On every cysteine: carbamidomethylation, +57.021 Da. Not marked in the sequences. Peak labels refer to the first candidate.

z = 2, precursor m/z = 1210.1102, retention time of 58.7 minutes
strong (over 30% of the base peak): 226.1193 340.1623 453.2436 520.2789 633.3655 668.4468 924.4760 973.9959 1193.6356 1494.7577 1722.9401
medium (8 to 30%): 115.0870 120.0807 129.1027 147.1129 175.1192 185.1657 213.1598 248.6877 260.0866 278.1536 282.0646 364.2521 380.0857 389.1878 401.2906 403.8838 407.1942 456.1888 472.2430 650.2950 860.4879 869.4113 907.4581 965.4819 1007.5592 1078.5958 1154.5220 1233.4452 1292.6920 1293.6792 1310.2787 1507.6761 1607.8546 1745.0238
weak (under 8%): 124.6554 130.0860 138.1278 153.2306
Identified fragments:
ion	m/z
F immonium	120.0807
y1-H2O+	129.1027
y1-NH3+	130.0860
y1+	147.1129
a2+	185.1657
b2+	213.1598
int PQ	226.1193
int SGD	260.0866
y2+	278.1536
int PQN	340.1623
y3-H2O+	389.1878
y3+	407.1942
int PQNL	453.2436
b5+	472.2430
y4+	520.2789
y5+	633.3655
y7+	860.4879
b9-NH3+	907.4581
b9+	924.4760
y17-NH3++	965.4819
y17++	973.9959
y8+	1007.5592
y9+	1078.5958
y10+	1193.6356
y11+	1292.6920
y13+	1494.7577
y14+	1607.8546
Possible identities:
1) VLSGDPQNLSDVDAFNLLLEMK with an M+1 precursor (leaning)
2) VLSGDPQN[Deamidated]LSDVDAFNLLLEMK (doubtful)
3) VLSGDPQ[Deamidated]NLSDVDAFNLLLEMK (doubtful)
From protein: TraB domain-containing protein (TRABD, Q9H4I3)
Location: 29-50
Neutral mass: 2418.206 Da (M+1 peak)

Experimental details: Derived from Homo sapiens. Protein digestion was performed with trypsin. Acquired with HCD fragmentation.